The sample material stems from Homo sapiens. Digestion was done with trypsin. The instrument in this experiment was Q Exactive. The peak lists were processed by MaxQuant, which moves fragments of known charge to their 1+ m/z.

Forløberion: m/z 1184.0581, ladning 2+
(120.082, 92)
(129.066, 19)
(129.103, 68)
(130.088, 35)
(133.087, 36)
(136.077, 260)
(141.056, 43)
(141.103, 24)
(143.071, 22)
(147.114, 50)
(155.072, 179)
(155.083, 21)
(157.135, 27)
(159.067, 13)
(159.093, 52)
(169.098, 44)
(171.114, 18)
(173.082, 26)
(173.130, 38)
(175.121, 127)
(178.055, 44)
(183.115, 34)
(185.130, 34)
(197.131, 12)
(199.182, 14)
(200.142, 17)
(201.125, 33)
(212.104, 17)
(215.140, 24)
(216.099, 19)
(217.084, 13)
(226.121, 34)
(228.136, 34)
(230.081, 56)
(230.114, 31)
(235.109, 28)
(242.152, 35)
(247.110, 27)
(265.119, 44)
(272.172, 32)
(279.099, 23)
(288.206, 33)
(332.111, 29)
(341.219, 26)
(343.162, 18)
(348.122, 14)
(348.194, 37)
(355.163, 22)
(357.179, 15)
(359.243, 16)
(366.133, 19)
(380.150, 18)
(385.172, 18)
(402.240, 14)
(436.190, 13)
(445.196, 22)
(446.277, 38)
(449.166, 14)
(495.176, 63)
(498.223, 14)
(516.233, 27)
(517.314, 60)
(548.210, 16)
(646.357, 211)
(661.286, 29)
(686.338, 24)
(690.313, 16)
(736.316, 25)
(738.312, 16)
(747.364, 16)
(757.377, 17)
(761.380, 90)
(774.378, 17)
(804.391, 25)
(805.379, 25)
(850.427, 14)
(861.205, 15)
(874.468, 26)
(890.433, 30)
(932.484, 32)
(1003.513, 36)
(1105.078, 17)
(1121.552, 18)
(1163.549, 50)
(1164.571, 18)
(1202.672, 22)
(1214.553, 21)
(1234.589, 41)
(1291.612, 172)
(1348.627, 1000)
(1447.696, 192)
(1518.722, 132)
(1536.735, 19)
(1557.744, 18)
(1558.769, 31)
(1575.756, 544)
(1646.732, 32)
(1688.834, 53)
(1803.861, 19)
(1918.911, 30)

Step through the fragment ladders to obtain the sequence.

The precursor has m/z 1184.0581 and charge 2+, which gives a neutral mass of 2366.102 Da.

y ladder from the C-terminus, baseline water + proton = 19.018:
y1 175.121: +156.103 = R
y2 288.206: +113.085 = L/I
y3 359.243: +71.037 = A
y4 446.277: +87.034 = S
y5 517.314: +71.037 = A
y6 646.357: +129.043 = E
y7 761.380: +115.023 = D
y8 890.433: +129.053 = E
y9 1003.513: +113.080 = L/I
y10 1163.549: +160.036 = C(+57.02)
y11 1234.589: +71.040 = A
y12 1291.612: +57.023 = G
y13 1348.627: +57.015 = G
y14 1447.696: +99.069 = V
y15 1518.722: +71.026 = A
y16 1575.756: +57.034 = G
y17 1688.834: +113.078 = L/I
y18 1803.861: +115.027 = D
Going from the last y ion to the whole peptide (MH+): 563.25 = a gap, left open

Beginning at a proton (1.007), read the b ions from the N-terminus:
b2 185.130: +184.123 = perhaps A + L/I (order unknown)
b3 348.194: +163.064 = Y

b 348.194 plus y 1803.861 differs from the neutral mass plus two protons by 216.06 = perhaps D + T, or E + S (order unknown)

Combined: <gap 184.123>Y<gap 216.06>DLGAVGGAC[Carbamidomethyl]LEDEASALR. These steps give only the mass of each gap. Each L may be isoleucine.

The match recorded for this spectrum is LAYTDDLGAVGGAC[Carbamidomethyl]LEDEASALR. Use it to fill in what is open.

- LA: calculated 184.121, observed 184.123
- TD: calculated 216.075, observed 216.06
Calculated mass 2366.106 Da; observed 2366.102 Da.

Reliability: high
Annotated peaks: 1348.627: y13, 1575.756: y16, 136.077: imm. Y, 646.357: y6, 1447.696: y14, 1291.612: y12, 1518.722: y15, 175.121: y1, 761.380: y7, 495.176: YTDD internal, 517.314: y5, 1688.834: y17, 1163.549: y10, 265.119: YT internal, 1234.589: y11, 446.277: y4, 348.194: b3, 1003.513: y9, 242.152: LGA internal, 228.136: GAV internal, 185.130: b2, 288.206: y2, 230.114: ASA internal, 890.433: y8, 1918.911: y19, 661.286: b6-H2O, 332.111: TDD internal, 235.109: AY internal, 247.110: YT-H2O internal, 157.135: a2, 341.219: LGAV internal, 445.196: TDDL internal, 129.066: GA internal, 1803.861: y18, 171.114: LG internal, 1557.744: y16-H2O, 380.150: YTD internal, 212.104: ASA-H2O internal, 774.378: b7-H2O, 359.243: y3, 357.179: DLGA internal, 217.084: TD internal